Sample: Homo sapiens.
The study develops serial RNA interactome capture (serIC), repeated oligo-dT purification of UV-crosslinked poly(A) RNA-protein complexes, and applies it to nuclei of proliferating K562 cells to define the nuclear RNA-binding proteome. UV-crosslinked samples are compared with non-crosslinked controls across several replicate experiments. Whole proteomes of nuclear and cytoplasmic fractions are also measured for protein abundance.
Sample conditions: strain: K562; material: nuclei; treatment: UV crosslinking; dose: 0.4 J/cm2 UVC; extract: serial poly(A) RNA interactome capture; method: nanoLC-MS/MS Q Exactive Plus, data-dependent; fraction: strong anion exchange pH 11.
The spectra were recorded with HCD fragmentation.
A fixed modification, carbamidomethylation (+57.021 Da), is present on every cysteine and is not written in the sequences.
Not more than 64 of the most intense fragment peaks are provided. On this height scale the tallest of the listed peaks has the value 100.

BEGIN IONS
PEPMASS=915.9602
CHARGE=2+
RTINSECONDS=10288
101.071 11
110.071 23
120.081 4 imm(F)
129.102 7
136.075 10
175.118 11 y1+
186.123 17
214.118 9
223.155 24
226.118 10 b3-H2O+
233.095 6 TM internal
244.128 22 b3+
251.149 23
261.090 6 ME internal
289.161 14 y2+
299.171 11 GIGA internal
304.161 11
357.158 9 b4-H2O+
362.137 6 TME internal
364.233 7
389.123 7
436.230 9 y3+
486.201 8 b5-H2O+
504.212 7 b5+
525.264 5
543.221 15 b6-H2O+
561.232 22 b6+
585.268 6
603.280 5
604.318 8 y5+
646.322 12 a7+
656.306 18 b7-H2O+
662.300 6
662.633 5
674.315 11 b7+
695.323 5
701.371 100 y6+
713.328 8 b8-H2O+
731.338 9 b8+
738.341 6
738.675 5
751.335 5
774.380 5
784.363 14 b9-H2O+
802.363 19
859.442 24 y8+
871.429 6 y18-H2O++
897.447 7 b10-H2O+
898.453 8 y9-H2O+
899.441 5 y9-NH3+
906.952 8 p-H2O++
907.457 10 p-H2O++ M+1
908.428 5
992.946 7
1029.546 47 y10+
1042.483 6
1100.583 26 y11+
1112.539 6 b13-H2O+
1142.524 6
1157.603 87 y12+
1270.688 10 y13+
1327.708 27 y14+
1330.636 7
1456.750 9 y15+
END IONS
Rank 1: AATMEGIGAIGGTPPAFNR 0.99
Mods: none
Elemental formula: C79H127N23O25S
Share of listed intensity explained: 71%
Bond coverage: 13 of 18
Protein: Non-POU domain-containing octamer-binding protein (NONO, Q15233)
Position in protein: 438-456
Protein's organism: Homo sapiens
Residues the ladder does not order: A1-T3, I10-G11, G12-T13, P15-A16